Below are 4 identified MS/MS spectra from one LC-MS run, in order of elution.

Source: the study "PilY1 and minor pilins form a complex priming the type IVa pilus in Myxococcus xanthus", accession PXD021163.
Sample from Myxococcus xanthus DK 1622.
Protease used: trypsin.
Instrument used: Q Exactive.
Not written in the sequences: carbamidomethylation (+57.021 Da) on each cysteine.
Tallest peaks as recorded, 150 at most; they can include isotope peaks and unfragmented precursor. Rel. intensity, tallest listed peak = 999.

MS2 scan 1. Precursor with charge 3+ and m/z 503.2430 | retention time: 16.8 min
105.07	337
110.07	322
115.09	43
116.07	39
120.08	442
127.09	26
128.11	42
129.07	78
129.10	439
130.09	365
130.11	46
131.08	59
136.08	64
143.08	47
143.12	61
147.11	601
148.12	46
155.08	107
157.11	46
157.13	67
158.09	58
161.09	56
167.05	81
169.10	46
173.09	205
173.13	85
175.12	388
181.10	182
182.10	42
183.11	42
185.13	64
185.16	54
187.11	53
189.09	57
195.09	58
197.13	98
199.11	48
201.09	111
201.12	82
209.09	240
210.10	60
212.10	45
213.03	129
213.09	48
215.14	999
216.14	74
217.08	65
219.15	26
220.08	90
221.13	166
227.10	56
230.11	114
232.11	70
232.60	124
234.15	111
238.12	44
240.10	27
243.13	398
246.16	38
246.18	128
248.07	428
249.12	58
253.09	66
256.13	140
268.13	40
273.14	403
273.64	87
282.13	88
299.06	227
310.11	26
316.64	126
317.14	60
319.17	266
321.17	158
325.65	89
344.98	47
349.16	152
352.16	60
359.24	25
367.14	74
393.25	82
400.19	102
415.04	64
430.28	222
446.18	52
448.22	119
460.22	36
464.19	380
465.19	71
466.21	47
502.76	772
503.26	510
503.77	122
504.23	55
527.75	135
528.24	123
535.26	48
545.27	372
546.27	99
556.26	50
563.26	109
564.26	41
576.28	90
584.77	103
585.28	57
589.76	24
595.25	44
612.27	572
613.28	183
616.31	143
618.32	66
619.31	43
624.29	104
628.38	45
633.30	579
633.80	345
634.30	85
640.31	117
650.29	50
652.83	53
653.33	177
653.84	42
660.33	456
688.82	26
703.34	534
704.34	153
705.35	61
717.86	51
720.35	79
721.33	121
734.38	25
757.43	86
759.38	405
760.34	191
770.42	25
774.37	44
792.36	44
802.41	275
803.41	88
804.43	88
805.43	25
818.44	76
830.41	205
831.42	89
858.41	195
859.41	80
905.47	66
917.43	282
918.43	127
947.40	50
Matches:
1) LEPGGHDVSAPEGSR (near certain, 99%)
Monoisotopic mass: 1506.7063 Da
Ions assigned:
175.12: y1
319.17: y3
448.22: y4
545.27: y5
273.14: y5++
616.31: y6
703.34: y7
802.41: y8
917.43: y9
527.75: y10++
556.26: y11++
584.77: y12++
633.30: y13++
243.13: b2
157.11: y1-H2O
158.09: y1-NH3
528.24: y5-NH3
624.29: y13-H2O++
688.82: y14-H2O++
215.14: a2
212.10: PGG internal
238.12: SAP-H2O internal
256.13: SAP internal
310.11: GHD internal
349.16: PGGH internal
352.16: HDV internal
367.14: GGHD internal
464.19: PGGHD internal
563.26: PGGHDV internal
110.07: immonium H
216.14: a2 iso1
273.64: y5++ iso1
465.19: PGGHD internal iso1
564.26: PGGHDV internal iso1
585.28: y12++ iso1
633.80: y13++ iso1
634.30: y13++ iso2
704.34: y7 iso1
803.41: y8 iso1
918.43: y9 iso1

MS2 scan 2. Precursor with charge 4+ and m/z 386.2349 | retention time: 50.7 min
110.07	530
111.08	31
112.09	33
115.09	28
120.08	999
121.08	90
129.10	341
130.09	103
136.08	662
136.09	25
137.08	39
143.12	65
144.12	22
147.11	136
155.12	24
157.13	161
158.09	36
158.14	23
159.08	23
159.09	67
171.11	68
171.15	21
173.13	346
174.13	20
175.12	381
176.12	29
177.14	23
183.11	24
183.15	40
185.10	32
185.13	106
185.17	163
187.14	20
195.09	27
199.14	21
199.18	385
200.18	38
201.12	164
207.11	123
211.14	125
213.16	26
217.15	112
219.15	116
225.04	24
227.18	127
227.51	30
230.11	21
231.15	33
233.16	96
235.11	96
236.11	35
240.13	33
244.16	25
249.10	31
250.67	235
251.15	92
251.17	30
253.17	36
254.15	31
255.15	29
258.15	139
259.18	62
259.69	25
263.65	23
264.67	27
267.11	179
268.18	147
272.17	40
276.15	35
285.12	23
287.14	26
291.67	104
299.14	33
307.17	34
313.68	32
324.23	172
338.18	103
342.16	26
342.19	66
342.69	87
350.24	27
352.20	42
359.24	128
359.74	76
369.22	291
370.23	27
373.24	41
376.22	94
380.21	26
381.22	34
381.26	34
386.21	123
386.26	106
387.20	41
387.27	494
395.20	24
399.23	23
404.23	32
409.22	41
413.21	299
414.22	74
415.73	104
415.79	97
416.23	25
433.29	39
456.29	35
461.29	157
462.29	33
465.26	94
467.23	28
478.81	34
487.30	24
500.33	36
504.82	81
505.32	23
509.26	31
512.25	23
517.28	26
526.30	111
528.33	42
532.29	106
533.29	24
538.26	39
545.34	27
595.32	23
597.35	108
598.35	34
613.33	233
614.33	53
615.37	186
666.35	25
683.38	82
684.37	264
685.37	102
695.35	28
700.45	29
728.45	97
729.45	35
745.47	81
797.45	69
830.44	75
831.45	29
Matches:
1) KRLFSLLASIHEK (near certain, 99%)
Monoisotopic mass: 1540.9089 Da
Ions assigned:
147.11: y1
276.15: y2
413.21: y3
207.11: y3++
526.30: y4
263.65: y4++
613.33: y5
307.17: y5++
684.37: y6
342.69: y6++
797.45: y7
399.23: y7++
745.47: b6
373.24: b6++
129.10: y1-H2O
130.09: y1-NH3
258.15: y2-H2O
395.20: y3-H2O
595.32: y5-H2O
666.35: y6-H2O
268.18: b2-NH3
381.26: b3-NH3
528.33: b4-NH3
264.67: b4-NH3++
615.37: b5-NH3
728.45: b6-NH3
456.29: b8-H2O++
338.18: SIH internal
409.22: ASIH internal
467.23: SIHE internal
110.07: immonium H
112.09: immonium R-NH3
120.08: immonium F
111.08: immonium H iso1
121.08: immonium F iso1
414.22: y3 iso1
685.37: y6 iso1
729.45: b6-NH3 iso1

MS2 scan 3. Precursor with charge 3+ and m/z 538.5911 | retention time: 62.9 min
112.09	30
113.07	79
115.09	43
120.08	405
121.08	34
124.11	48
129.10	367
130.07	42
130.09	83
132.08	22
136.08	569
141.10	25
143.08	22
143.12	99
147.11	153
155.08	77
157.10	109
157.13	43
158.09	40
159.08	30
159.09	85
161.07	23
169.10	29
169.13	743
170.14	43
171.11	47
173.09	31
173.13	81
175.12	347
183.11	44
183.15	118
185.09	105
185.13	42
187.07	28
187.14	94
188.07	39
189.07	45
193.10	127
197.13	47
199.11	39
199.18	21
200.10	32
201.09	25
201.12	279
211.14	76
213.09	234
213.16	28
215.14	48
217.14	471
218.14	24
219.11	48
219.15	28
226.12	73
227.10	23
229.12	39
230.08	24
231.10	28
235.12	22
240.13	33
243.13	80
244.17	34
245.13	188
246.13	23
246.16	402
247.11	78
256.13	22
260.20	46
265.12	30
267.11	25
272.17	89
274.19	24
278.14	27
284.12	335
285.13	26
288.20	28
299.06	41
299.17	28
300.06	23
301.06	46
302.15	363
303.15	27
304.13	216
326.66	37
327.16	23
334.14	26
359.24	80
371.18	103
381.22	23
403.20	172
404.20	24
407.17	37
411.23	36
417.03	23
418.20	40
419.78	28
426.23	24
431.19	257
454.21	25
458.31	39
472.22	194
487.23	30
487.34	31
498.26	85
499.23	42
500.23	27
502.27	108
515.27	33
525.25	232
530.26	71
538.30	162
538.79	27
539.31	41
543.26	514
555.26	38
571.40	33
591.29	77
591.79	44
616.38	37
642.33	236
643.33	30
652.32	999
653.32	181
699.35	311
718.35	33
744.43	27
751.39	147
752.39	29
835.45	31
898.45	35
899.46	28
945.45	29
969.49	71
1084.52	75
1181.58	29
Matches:
1) LMGMPDAFVPHGDAR (near certain, 99%)
Monoisotopic mass: 1612.7490 Da
Ions assigned:
175.12: y1
246.16: y2
418.20: y4
555.26: y5
278.14: y5++
652.32: y6
326.66: y6++
751.39: y7
898.45: y8
969.49: y9
1084.52: y10
1181.58: y11
591.29: y11++
245.13: b2
302.15: b3
158.09: y1-NH3
217.14: a2
284.12: PDA internal
334.14: DAF internal
407.17: PHGD internal
431.19: PDAF internal
530.26: PDAFV internal
112.09: immonium R-NH3
120.08: immonium F
121.08: immonium F iso1
218.14: a2 iso1
246.13: b2 iso1
303.15: b3 iso1
327.16: y6++ iso1
591.79: y11++ iso1
653.32: y6 iso1
752.39: y7 iso1
899.46: y8 iso1

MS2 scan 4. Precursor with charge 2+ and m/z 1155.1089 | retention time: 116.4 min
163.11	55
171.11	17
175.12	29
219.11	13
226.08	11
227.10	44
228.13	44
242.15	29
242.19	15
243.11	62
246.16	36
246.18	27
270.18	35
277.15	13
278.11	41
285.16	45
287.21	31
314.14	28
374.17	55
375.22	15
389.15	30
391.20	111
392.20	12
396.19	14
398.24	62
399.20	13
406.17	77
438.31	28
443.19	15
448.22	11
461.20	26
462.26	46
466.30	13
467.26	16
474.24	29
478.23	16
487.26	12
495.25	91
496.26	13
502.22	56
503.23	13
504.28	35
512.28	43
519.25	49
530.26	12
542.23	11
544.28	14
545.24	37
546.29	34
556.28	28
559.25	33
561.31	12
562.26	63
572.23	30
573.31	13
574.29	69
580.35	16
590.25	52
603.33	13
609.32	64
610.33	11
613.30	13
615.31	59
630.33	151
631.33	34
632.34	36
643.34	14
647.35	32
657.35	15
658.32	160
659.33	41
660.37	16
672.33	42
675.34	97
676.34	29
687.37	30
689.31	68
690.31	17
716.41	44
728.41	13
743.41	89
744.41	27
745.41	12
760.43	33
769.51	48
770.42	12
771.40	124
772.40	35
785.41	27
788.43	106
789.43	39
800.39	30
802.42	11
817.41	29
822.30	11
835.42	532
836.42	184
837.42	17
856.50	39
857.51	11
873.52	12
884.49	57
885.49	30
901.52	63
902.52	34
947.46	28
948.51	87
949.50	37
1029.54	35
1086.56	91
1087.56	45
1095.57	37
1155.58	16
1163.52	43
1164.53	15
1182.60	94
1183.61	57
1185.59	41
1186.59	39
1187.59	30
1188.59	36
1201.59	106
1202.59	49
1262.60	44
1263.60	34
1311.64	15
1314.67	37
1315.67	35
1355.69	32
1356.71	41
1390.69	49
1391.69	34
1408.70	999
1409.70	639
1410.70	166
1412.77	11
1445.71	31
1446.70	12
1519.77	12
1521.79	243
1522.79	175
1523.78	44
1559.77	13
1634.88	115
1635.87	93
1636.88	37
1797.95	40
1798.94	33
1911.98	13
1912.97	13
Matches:
1) LGVQNYLLPESFLPEFSEVK (near certain, 99%)
Monoisotopic mass: 2308.1991 Da
Ions assigned:
246.18: y2
375.22: y3
462.26: y4
609.32: y5
835.42: y7
948.51: y8
1095.57: y9
1182.60: y10
1311.64: y11
1408.70: y12
1521.79: y13
1634.88: y14
1797.95: y15
1911.98: y16
171.11: b2
270.18: b3
398.24: b4
512.28: b5
675.34: b6
788.43: b7
901.52: b8
817.41: y7-H2O
1390.69: y12-H2O
495.25: b5-NH3
658.32: b6-NH3
770.42: b7-H2O
771.40: b7-NH3
884.49: b8-NH3
242.19: a3
647.35: a6
873.52: a8
227.10: PE internal
228.13: VQ internal
243.11: QN internal
277.15: YL internal
278.11: NY internal
285.16: GVQ internal
314.14: PES internal
374.17: PEF internal
391.20: NYL internal
399.20: GVQN internal
406.17: QNY internal
461.20: PESF internal
487.26: FLPE internal
504.28: NYLL internal
519.25: QNYL internal
574.29: PESFL internal
590.25: PEFSE internal
496.26: b5-NH3 iso1
610.33: y5 iso1
659.33: b6-NH3 iso1
676.34: b6 iso1
789.43: b7 iso1
836.42: y7 iso1
837.42: y7 iso2
902.52: b8 iso1
1183.61: y10 iso1
1391.69: y12-H2O iso1
1409.70: y12 iso1
1410.70: y12 iso2
1522.79: y13 iso1
1523.78: y13 iso2
1635.87: y14 iso1
1636.88: y14 iso2
1798.94: y15 iso1
1912.97: y16 iso1